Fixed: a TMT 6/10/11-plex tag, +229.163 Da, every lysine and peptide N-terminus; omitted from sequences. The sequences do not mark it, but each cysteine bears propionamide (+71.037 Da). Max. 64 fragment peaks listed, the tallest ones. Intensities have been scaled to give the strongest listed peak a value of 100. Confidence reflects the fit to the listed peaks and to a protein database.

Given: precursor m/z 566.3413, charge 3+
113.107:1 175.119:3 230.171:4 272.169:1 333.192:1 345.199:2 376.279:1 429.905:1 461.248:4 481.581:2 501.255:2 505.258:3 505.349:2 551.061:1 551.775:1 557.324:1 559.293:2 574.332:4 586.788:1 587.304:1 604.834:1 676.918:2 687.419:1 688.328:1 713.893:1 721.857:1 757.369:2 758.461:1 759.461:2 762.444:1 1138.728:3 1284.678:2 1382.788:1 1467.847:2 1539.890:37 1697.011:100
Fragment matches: 230.17 whole tag; 345.20 b1; 376.28 y1; 505.35 y4 2+; 559.29 b3; 604.83 b6 2+; 676.92 y7 2+; 688.33 b4; 1138.73 y5; 1697.01 parent
Top candidate: DVDEYKLK
ID confidence: 0.90
PTMs: only the fixed ones
Calculated mass: 1696.0016 Da
Error: +0.3 ppm
Bonds covered: 5 of 7
Protein match: PH and SEC7 domain-containing protein 3 (Psd3, Q2PFD7)
Order not fixed by the main ion series: V2-D3, Y5-K6

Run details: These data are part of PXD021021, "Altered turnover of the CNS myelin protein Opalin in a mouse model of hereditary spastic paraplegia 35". The sample under study is from Mus musculus. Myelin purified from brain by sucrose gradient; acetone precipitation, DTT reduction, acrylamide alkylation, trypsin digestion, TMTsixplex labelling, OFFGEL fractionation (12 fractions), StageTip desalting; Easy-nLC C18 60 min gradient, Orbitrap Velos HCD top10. Sample conditions: material: brain myelin; mixed conditions: wild type and FA2H knockout at 6, 13 and 17 months. The sample was digested using trypsin. Acquired on LTQ Orbitrap Velos. Where isotope peaks gave a fragment's charge, it was converted to its singly charged m/z.